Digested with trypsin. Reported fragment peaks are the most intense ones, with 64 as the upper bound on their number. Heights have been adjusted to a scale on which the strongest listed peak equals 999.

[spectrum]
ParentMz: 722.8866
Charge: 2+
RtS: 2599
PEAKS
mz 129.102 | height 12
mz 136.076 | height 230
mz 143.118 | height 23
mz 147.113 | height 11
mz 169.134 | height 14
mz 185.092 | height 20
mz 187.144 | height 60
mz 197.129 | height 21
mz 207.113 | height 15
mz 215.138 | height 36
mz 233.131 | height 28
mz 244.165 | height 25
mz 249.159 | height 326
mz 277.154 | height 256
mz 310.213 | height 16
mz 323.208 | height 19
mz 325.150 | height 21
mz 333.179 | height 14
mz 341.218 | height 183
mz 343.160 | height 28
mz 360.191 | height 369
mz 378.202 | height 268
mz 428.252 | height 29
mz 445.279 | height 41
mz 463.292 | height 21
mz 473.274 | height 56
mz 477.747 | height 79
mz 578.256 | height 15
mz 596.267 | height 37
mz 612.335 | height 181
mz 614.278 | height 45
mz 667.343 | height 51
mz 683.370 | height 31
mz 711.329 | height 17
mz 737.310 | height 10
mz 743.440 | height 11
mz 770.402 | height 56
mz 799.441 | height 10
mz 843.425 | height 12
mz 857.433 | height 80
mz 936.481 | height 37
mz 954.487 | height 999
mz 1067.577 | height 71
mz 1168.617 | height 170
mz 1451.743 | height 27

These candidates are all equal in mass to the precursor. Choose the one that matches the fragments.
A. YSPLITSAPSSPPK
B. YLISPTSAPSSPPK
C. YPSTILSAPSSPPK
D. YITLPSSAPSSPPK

D

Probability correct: 0.99
Labelled peaks:
| m/z | ion |
|---|---|
| 954.487 | y10 |
| 360.191 | b3-H2O |
| 249.159 | a2 |
| 378.202 | b3 |
| 277.154 | b2 |
| 136.076 | Y immonium |
| 341.218 | y3 |
| 612.335 | y6 |
| 1168.617 | y12 |
| 857.433 | y9 |
| 477.747 | y10++ |
| 1067.577 | y11 |
| 187.144 | internal IT-CO |
| 473.274 | b4-H2O |
| 770.402 | y8 |
| 936.481 | y10-H2O |
| 215.138 | internal IT |
| 683.370 | y7 |
| 428.252 | y4 |
| 343.160 | internal PSSA |
| 244.165 | y2 |
| 197.129 | internal IT-H2O |
| 185.092 | internal PS |
| 323.208 | y3-H2O |
| 129.102 | y1-H2O |
| 147.113 | y1 |